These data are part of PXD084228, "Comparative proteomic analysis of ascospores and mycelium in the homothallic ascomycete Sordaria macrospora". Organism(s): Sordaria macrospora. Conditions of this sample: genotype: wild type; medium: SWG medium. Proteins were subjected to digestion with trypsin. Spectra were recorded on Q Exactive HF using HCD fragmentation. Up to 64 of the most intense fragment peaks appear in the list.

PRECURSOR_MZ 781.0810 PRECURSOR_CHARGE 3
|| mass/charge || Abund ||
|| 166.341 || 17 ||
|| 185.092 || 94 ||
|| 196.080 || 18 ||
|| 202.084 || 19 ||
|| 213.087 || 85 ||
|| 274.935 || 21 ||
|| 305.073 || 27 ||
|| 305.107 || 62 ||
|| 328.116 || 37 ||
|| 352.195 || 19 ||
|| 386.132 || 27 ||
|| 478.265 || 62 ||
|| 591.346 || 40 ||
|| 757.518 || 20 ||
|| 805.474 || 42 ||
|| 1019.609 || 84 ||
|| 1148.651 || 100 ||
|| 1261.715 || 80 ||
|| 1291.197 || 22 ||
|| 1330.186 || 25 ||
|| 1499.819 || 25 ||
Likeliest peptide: DPDSSNILTHLETLTLLTTTR
Assignment confidence: probable
Elemental formula: C100H169N27O37; Calculated mass: 2340.2173 Da; Cleavages seen: 9 of 20; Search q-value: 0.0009; Residues whose order the peaks leave open: D1-P2, S4-L8, T9-H10, T13-L14, T15-L16, T18-R21
Annotated peaks:
- a2, 185.09
- int SN, 202.08
- b2, 213.09
- b3, 328.12
- int LTH, 352.20
- y4, 478.27
- y5, 591.35
- y7, 805.47
- y9, 1019.61
- y10, 1148.65
- y11, 1261.72
- y13, 1499.82